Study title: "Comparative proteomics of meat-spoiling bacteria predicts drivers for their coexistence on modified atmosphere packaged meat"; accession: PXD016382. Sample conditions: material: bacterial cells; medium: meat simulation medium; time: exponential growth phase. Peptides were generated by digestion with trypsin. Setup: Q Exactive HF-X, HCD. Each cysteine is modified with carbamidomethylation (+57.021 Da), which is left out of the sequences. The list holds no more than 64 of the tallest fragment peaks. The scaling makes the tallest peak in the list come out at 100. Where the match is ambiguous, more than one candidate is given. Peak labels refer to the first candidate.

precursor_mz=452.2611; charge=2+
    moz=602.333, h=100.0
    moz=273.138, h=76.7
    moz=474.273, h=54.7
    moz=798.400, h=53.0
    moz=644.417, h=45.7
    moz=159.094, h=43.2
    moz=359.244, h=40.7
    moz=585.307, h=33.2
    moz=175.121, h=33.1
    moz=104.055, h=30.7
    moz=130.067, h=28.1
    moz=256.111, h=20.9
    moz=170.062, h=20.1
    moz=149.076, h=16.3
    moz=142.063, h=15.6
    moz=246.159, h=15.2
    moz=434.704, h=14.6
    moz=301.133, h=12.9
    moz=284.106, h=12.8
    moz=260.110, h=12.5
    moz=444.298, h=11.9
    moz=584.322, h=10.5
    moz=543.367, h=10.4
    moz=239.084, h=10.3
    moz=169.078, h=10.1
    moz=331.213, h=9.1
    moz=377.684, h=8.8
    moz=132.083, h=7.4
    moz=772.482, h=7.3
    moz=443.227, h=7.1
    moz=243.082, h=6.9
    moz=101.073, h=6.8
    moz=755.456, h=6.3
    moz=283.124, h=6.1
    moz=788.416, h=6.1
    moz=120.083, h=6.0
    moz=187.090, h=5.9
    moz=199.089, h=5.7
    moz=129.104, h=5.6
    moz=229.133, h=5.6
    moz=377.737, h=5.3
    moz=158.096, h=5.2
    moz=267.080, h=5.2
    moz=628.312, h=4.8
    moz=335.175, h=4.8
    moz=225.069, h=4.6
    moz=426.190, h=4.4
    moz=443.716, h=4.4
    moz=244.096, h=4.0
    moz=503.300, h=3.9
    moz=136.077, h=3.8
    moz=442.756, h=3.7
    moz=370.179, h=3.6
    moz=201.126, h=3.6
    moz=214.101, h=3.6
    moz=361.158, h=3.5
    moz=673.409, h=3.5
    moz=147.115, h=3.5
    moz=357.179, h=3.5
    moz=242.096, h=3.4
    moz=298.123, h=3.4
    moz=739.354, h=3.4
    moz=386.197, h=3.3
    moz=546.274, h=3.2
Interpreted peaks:
175.121 y1
331.213 y3
444.298 y4
543.367 y5
644.417 y6
772.482 y7
260.110 b2
361.158 b3
158.096 y1-NH3
755.456 y7-NH3
377.737 y7-H2O^2
242.096 b2-H2O
243.082 b2-NH3
101.073 immonium Q
104.055 immonium M
Interpretation: MQTVIGVR
Chance of being right: 0.90
Modified residues: none
Molecular formula: C38H70N12O11S
Calculated monoisotopic mass: 902.5008 Da
Another precursor seems to contribute: NWQDIAR (2+), giving y2 246.159, b2 301.133, y3 359.244, y4 474.273, y5 602.333, y6 788.416